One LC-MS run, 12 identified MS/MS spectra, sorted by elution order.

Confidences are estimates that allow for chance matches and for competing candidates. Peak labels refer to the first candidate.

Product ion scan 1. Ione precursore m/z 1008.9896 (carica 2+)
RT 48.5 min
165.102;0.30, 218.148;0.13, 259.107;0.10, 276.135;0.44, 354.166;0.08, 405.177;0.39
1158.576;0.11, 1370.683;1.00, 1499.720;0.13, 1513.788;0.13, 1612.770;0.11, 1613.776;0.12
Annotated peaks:
y2 218.15
b2-NH3 259.11
b2 276.14
b3 405.18
y10 1158.58
y12 1370.68
y13 1499.72
y14 1612.77
y14 iso1 1613.78
Peptide: FQELEPDENPRAELMAK (prob. 90%)
Precursor error: +1.2 ppm | Matched intensity: 83% | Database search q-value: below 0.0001 | Order not shown by the fragments: F1-Q2, P6-D7, E8-M15, A16-K17

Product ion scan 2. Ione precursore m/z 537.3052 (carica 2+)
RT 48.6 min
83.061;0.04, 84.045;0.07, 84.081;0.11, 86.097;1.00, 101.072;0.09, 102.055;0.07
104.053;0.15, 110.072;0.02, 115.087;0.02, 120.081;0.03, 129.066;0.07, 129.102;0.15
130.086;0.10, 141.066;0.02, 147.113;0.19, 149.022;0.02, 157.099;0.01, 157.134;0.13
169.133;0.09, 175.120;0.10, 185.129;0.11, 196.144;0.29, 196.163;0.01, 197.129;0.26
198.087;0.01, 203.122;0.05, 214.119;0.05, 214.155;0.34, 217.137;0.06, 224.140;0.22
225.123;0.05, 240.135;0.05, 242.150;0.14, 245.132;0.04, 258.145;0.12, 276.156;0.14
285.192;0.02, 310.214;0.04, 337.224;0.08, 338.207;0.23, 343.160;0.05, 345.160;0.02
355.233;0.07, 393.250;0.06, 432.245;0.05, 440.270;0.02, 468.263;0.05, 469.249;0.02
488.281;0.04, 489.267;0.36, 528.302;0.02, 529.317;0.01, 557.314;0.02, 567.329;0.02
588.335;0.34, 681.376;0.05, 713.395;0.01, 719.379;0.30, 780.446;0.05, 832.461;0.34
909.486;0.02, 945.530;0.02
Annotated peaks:
imm E-H2O 84.05
imm K-NH3 84.08
imm L/I 86.10
a1 101.07
imm E 102.06
imm M 104.05
y1-H2O 129.10
y1-NH3 130.09
y1 147.11
internal-VGG 214.12
a2 214.16
internal-LM-CO 217.14
b2-H2O 224.14
b2-NH3 225.12
b2 242.15
internal-LM 245.13
y2-H2O 258.15
y2 276.16
b3-H2O 337.22
b3-NH3 338.21
internal-GGVE 343.16
internal-MVGG 345.16
b3 355.23
y4 432.25
b4-H2O 468.26
b4-NH3 469.25
y5 489.27
prec-H2O^2+ 528.30
b5-H2O 567.33
y6 588.34
b7-H2O 681.38
y7 719.38
b8-H2O 780.45
y8 832.46
b9-H2O 909.49
Peptide: QLLMVGGVEK (prob. 99%)
Precursor error: +0.7 ppm | Matched intensity: 77% | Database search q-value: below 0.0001 | Order not shown by the fragments: Q1-L2, G7-V8

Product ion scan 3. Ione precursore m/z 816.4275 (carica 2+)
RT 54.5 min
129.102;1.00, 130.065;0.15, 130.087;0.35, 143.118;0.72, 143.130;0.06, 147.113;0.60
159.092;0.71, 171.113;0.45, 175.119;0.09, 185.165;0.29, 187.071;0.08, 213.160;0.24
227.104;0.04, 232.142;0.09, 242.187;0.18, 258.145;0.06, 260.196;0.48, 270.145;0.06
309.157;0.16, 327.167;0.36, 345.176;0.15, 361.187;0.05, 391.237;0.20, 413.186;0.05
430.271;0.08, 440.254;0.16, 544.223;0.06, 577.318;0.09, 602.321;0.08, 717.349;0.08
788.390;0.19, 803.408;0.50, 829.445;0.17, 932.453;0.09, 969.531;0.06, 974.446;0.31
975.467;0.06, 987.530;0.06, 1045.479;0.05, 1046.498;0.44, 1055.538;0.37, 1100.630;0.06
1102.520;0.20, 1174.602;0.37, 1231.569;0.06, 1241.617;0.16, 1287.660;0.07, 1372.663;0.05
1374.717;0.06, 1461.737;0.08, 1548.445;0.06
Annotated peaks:
y1-H2O 129.10
y1-NH3 130.09
a2 143.12
y1 147.11
imm W 159.09
b2 171.11
internal-EP 227.10
y2-H2O 242.19
b3 258.15
y2 260.20
b4-H2O 327.17
b4 345.18
y3 391.24
b5-H2O 440.25
internal-PEWM 544.22
y4 577.32
y6 803.41
b8 829.45
y7 932.45
y8 1046.50
b10 1055.54
y9 1174.60
b11 1241.62
y10 1287.66
b12 1372.66
y11 1374.72
y12 1461.74
Peptide: GISSLKNEPEWMLK (prob. 99%)
Precursor error: +1.0 ppm | Matched intensity: 75% | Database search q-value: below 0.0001 | Order not shown by the fragments: G1-I2, P9-E10

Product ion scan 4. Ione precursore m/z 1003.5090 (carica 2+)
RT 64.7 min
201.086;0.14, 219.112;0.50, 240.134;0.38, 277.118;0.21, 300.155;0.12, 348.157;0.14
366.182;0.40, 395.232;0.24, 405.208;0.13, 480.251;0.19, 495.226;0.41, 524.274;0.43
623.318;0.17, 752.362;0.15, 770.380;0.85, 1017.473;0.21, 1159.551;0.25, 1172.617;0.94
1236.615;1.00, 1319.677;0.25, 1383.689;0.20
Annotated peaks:
b2 219.11
internal-PAA 240.13
y2-NH3 277.12
internal-AFE 348.16
b3 366.18
b4 495.23
b5 623.32
b6 770.38
y12-CH4SO 1172.62
y12 1236.62
y13-CH4SO 1319.68
y13 1383.69
Peptide: FAFEKFPAADATLTTTM[+15.9949]K (prob. 90%)
Precursor error: +8.4 ppm | Matched intensity: 75% | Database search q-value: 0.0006 | Order not shown by the fragments: F1-A2, P7-K18

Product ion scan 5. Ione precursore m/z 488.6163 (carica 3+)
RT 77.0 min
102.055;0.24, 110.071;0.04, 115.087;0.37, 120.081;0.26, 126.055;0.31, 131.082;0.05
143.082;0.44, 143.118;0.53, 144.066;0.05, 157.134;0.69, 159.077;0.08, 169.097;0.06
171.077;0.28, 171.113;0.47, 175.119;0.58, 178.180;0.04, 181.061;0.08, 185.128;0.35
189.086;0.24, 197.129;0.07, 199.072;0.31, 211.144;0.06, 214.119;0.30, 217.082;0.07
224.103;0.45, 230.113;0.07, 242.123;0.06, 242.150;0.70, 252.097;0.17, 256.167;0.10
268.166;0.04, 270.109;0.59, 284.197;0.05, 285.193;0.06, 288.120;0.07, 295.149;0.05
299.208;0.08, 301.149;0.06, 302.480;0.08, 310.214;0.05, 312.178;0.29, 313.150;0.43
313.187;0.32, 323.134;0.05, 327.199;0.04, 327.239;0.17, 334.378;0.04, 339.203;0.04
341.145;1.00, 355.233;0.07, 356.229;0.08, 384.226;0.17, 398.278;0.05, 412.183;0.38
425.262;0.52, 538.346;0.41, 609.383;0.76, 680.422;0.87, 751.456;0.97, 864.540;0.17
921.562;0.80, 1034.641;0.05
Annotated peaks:
a1 102.06
imm H 110.07
internal-AA-CO 115.09
internal-SA-CO 131.08
internal-AA 143.08
internal-IG-CO 143.12
internal-AI-CO 157.13
internal-SA 159.08
internal-IG 171.11
y1 175.12
internal-AI 185.13
a2 189.09
b2-H2O 199.07
internal-AAA 214.12
b2 217.08
internal-SAA 230.11
internal-AIG 242.15
internal-AAI 256.17
b3-H2O 270.11
internal-IGL 284.20
b3 288.12
y2-NH3 295.15
internal-SAAA 301.15
y2 312.18
internal-AAIG 313.19
b4-H2O 341.15
internal-AIGL 355.23
b5-H2O 412.18
y3 425.26
y4 538.35
y5 609.38
y6 680.42
y7 751.46
y8 864.54
y9 921.56
y10 1034.64
Peptide: ESAAAIGLAAAILHR (prob. 99%)
Precursor error: +1.0 ppm | Matched intensity: 80% | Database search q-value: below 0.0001 | Order not shown by the fragments: E1-S2

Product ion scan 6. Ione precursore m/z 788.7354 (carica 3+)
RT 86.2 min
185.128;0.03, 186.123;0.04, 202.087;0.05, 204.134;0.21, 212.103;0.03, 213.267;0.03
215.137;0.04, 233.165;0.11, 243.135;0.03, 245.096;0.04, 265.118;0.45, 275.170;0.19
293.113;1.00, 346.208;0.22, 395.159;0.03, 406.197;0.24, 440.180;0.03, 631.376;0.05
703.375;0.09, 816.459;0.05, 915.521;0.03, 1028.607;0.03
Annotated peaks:
internal-AL 185.13
y2-H2O 186.12
y2 204.13
internal-EI-CO 215.14
internal-EI 243.14
a2 265.12
y3 275.17
b2 293.11
y4 346.21
b3 406.20
y7 631.38
Peptide: YEIFPWANRDEALQTAIAAGK (prob. 90%)
Precursor error: -2.8 ppm | Matched intensity: 83% | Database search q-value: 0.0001 | Order not shown by the fragments: Y1-E2, F4-Q14, T15-I17, G20-K21

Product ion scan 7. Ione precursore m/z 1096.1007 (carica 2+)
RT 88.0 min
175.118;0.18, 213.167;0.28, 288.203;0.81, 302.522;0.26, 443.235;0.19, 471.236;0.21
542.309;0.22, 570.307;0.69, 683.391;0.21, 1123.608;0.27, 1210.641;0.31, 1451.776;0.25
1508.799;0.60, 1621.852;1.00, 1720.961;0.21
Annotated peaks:
y1 175.12
y2 288.20
b4 471.24
a5 542.31
b5 570.31
b6 683.39
y11 1123.61
y12 1210.64
y15 1451.78
y16 1508.80
y18 1720.96
Peptide: GLYHVLGGAISPIAGIGPDDLR (prob. 90%)
Precursor error: +3.3 ppm | Matched intensity: 70% | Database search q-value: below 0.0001 | Order not shown by the fragments: G1-H4, G8-I10, P12-D20

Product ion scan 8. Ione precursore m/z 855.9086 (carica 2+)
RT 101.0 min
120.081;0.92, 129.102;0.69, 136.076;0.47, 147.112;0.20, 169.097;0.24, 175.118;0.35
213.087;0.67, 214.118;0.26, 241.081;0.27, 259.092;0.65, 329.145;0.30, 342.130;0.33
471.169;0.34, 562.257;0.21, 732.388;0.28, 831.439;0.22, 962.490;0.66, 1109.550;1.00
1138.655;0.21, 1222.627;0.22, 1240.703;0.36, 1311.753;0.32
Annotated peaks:
imm F 120.08
y1-H2O 129.10
y1 147.11
b2-H2O 213.09
internal-EE-H2O 241.08
internal-EE 259.09
b3-H2O 342.13
b4-H2O 471.17
y6 732.39
y7 831.44
y8 962.49
y9 1109.55
y10 1222.63
Peptide: ETEELFMVVDEELK (prob. 90%)
Precursor error: -2.5 ppm | Matched intensity: 70% | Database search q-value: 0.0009 | Order not shown by the fragments: E1-E4, V9-L13

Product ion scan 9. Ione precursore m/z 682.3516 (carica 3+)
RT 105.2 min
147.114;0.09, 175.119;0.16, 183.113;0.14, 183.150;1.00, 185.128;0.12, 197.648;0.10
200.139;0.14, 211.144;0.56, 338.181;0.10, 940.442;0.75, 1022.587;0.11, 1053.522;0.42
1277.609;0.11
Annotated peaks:
y1 175.12
a2 183.15
internal-AL 185.13
b2 211.14
y2 338.18
y8 940.44
y9 1053.52
y11 1277.61
Peptide: LPIMEALSHIGEEVTSYR (prob. 90%)
Precursor error: +1.5 ppm | Matched intensity: 85% | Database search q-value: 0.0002 | Order not shown by the fragments: L1-P2, I3-L7, S8-H9, G11-S16

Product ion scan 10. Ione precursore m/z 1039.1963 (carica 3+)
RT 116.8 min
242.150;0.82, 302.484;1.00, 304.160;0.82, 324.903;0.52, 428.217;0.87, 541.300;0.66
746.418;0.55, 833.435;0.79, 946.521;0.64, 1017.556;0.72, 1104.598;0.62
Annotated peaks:
b3 242.15
y2 304.16
b5 428.22
b6 541.30
y6 746.42
y7 833.44
y8 946.52
y9 1017.56
y10 1104.60
Peptide: GALADIPDPALQASLYETGGASAISVLTEER (prob. 90%)
Precursor error: -1.6 ppm | Matched intensity: 81% | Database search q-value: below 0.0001 | Order not shown by the fragments: G1-L3, A4-D5, P7-A21, V26-E29, E30-R31

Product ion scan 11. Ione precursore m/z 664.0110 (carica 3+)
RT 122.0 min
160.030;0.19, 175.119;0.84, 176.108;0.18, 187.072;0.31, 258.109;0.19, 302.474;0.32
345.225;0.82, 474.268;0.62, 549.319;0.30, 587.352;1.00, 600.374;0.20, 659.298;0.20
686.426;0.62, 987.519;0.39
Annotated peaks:
y1 175.12
internal-DA 187.07
internal-AAD 258.11
y3 345.23
y4 474.27
y5 587.35
y6 686.43
y9 987.52
Peptide: FTDAELLAAADDAVLEGLR (prob. 90%)
Precursor error: +2.9 ppm | Matched intensity: 77% | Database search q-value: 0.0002 | Order not shown by the fragments: F1-A10, D11-A13, G17-L18

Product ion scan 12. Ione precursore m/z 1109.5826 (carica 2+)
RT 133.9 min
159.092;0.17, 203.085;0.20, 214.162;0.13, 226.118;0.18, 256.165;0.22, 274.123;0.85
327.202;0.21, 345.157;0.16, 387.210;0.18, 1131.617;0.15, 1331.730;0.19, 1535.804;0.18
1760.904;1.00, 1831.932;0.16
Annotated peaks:
imm W 159.09
b2 203.09
internal-PQ 226.12
internal-AAL 256.17
b3 274.12
internal-AALA 327.20
b4 387.21
y10 1131.62
y12 1331.73
y14 1535.80
y16 1760.90
y17 1831.93
Peptide: MAALAPQGFSLATDVAEWLVK (prob. 90%)
Precursor error: +0.1 ppm | Matched intensity: 93% | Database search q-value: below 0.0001 | Order not shown by the fragments: M1-A2, P6-Q7, G8-F9, S10-L11, A12-K21

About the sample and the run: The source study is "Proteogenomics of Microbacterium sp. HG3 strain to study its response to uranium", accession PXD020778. The biological source of the sample is Microbacterium sp. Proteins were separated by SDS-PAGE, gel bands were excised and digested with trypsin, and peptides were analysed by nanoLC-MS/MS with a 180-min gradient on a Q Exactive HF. Conditions of this sample: strain: HG3. The protease here was trypsin. Spectrometer: Q Exactive HF.